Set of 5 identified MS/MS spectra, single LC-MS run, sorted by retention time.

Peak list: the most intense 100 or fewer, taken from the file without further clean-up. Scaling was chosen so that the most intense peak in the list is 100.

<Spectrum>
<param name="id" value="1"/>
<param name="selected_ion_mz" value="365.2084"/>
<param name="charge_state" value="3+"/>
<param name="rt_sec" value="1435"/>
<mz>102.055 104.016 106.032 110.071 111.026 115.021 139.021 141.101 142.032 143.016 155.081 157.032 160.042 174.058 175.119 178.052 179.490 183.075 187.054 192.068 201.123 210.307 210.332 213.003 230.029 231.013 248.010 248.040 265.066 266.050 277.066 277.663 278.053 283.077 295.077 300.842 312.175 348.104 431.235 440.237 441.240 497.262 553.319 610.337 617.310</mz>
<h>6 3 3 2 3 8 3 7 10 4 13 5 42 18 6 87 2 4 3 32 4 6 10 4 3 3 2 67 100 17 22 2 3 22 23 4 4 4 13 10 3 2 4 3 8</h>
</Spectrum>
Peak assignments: 175.119 = y1+ +R, 312.175 = y2+ +H, 440.237 = y3+ +Q, 497.262 = y4+ +G, 610.337 = y5+ +L, 102.055 = imm(E), 110.071 = imm(H), 441.240 = y3+ M+1
Sequence: LEQILGQHR - probable
Intensity explained: 6% | Precursor neutral mass: 1092.603 Da

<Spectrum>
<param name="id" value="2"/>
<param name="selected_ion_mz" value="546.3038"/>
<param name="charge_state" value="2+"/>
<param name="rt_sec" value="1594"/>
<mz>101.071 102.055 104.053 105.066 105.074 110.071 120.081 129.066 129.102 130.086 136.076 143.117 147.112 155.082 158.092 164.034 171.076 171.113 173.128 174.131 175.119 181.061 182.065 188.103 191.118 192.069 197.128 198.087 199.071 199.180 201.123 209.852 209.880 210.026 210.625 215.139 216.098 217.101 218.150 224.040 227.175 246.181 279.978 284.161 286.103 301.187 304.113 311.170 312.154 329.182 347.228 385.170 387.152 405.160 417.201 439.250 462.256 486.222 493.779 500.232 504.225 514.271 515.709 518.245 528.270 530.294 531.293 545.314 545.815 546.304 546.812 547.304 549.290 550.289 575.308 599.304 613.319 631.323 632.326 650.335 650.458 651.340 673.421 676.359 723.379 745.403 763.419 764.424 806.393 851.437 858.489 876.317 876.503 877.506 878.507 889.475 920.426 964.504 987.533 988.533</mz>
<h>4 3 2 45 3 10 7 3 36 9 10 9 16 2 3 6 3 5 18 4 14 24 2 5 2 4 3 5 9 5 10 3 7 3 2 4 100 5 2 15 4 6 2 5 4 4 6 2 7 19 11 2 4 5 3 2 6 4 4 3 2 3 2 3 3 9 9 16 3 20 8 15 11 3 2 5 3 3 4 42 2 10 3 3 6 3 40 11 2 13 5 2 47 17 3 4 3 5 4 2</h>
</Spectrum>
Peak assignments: 147.112 = y1+ +K, 246.181 = y2+ +V, 347.228 = y3+ +T, 462.256 = y4+ +D, 549.290 = y5+ +S, 650.335 = y6+ +T, 763.419 = y7+ +L, 876.503 = y8+ +L, 216.098 = b2+ +SQ, 329.182 = b3+ +L, 129.102 = y1-H2O+, 130.086 = y1-NH3+, 632.326 = y6-H2O+, 745.403 = y7-H2O+, 858.489 = y8-H2O+, 987.533 = y9-NH3+, 493.779 = y9-H2O++, 198.087 = b2-H2O+, 199.071 = b2-NH3+, 311.170 = b3-H2O+, 312.154 = b3-NH3+, 613.319 = b6-NH3+, 188.103 = a2+, 301.187 = a3+, 546.304 = prec++, 173.128 = int TV-CO, 197.128 = int LT-H2O, 199.180 = int LL-CO, 201.123 = int TV, 215.139 = int LT, 227.175 = int LL, 286.103 = int TSD-H2O, 304.113 = int TSD, 405.160 = int TSDT, 417.201 = int LTSD, 101.071 = imm(Q), 174.131 = int TV-CO M+1, 217.101 = b2+ M+1, 550.289 = y5+ M+1, 651.340 = y6+ M+1, 764.424 = y7+ M+1, 877.506 = y8+ M+1, 878.507 = y8+ M+2, 988.533 = y9-NH3+ M+1
Sequence: SQLLTSDTVK - probable
Intensity explained: 61% | Precursor neutral mass: 1090.593 Da

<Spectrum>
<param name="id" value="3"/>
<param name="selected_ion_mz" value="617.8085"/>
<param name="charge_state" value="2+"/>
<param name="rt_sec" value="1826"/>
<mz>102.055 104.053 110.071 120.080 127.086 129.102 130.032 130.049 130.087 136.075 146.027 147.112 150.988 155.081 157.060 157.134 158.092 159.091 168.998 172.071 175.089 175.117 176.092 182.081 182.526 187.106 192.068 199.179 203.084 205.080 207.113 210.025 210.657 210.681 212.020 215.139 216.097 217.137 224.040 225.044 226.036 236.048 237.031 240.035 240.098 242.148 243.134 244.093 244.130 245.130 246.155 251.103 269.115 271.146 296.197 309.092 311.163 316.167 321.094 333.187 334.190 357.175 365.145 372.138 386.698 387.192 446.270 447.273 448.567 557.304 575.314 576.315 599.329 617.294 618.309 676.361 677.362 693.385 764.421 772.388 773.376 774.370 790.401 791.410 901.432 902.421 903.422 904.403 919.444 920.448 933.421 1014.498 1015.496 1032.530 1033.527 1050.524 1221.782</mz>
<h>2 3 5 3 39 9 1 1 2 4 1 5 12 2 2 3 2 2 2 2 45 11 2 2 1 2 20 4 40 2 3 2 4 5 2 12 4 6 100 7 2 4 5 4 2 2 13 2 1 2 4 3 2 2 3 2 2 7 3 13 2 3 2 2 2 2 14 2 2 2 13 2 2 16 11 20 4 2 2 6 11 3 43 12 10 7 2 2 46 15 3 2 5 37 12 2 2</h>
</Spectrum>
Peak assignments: 175.117 = y1+ +R, 246.155 = y2+ +A, 333.187 = y3+ +S, 446.270 = y4+ +L, 575.314 = y5+ +E, 676.361 = y6+ +T, 790.401 = y7+ +N, 919.444 = y8+ +E, 1032.530 = y9+ +L, 203.084 = b2+ +AM, 316.167 = b3+ +L, 902.421 = b8+, 158.092 = y1-NH3+, 557.304 = y5-H2O+, 772.388 = y7-H2O+, 773.376 = y7-NH3+, 386.698 = y7-H2O++, 387.192 = y7-NH3++, 901.432 = y8-H2O+, 1015.496 = y9-NH3+, 175.089 = a2+, 215.139 = int LE-CO, 216.097 = int NT, 217.137 = int ML-CO, 243.134 = int LE, 244.093 = int EN, 245.130 = int ML, 357.175 = int LEN, 102.055 = imm(E), 104.053 = imm(M), 176.092 = a2+ M+1, 334.190 = y3+ M+1, 447.273 = y4+ M+1, 576.315 = y5+ M+1, 677.362 = y6+ M+1, 791.410 = y7+ M+1, 903.422 = b8+ M+1, 920.448 = y8+ M+1, 1033.527 = y9+ M+1
Sequence: AMLENTELSAR - confident
Intensity explained: 57% | Precursor neutral mass: 1233.602 Da

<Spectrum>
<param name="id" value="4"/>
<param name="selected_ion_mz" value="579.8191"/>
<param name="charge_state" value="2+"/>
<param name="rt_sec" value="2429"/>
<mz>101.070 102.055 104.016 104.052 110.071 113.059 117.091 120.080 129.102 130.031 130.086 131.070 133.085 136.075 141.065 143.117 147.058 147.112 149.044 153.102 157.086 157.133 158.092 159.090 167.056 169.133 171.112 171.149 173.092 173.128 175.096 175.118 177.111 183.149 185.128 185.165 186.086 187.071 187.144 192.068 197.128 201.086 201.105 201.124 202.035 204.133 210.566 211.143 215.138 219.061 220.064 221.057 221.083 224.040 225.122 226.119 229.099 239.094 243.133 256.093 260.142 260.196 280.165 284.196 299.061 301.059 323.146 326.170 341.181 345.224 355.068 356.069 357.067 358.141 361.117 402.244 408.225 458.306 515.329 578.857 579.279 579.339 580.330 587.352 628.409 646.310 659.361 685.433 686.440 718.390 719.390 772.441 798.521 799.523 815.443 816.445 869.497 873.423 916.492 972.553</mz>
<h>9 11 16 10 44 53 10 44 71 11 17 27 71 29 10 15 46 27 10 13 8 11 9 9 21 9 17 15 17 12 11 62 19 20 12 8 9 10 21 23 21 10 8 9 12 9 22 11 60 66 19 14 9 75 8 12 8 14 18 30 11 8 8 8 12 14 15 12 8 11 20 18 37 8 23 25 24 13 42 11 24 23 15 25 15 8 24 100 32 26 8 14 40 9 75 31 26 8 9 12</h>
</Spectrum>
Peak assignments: 175.118 = y1+ +R, 345.224 = y3+ +VA, 402.244 = y4+ +G, 515.329 = y5+ +I, 628.409 = y6+ +I, 685.433 = y7+ +G, 798.521 = y8+ +L, 187.071 = b2+ +AD, 361.117 = b3+ +C[+71.0371], 158.092 = y1-NH3+, 686.440 = y7+ M+1, 799.523 = y8+ M+1
Sequence: ADC[+71.0371]LGIIGVAR - probable
Precursor neutral mass: 1157.624 Da

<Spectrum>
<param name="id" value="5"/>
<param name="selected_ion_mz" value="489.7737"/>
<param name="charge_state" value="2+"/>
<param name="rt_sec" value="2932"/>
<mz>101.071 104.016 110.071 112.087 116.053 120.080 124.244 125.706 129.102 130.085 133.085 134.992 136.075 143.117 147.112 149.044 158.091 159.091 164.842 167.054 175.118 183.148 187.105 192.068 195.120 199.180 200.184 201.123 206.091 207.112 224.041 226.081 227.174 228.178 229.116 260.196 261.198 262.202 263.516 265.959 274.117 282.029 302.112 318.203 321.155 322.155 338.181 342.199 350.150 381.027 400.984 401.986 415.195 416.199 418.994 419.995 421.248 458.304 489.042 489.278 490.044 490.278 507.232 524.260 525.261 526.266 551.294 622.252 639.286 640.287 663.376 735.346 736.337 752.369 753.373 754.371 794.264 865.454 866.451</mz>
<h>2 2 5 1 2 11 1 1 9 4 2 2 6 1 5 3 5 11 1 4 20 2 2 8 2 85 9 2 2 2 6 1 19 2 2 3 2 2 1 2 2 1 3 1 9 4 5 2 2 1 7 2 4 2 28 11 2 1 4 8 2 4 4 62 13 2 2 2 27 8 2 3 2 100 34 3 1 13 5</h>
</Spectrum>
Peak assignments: 175.118 = y1+ +R, 338.181 = y2+ +Y, 524.260 = y3+ +W, 639.286 = y4+ +D, 752.369 = y5+ +L, 865.454 = y6+ +I, 227.174 = b2+ +LI, 158.091 = y1-NH3+, 321.155 = y2-NH3+, 507.232 = y3-NH3+, 735.346 = y5-NH3+, 199.180 = a2+, 201.123 = int LD-CO, 229.116 = int LD, 274.117 = int DW-CO, 302.112 = int DW, 322.155 = int WY-CO, 342.199 = int ILD, 350.150 = int WY, 415.195 = int LDW, 112.087 = imm(R-NH3), 136.075 = imm(Y), 159.091 = imm(W), 200.184 = a2+ M+1, 228.178 = b2+ M+1, 416.199 = int LDW M+1, 525.261 = y3+ M+1, 526.266 = y3+ M+2, 640.287 = y4+ M+1, 753.373 = y5+ M+1, 754.371 = y5+ M+2, 866.451 = y6+ M+1
Sequence: LILDWYR - confident
Intensity explained: 73% | Precursor neutral mass: 977.533 Da

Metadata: The proteins had been digested by trypsin. Measured on Q Exactive HF.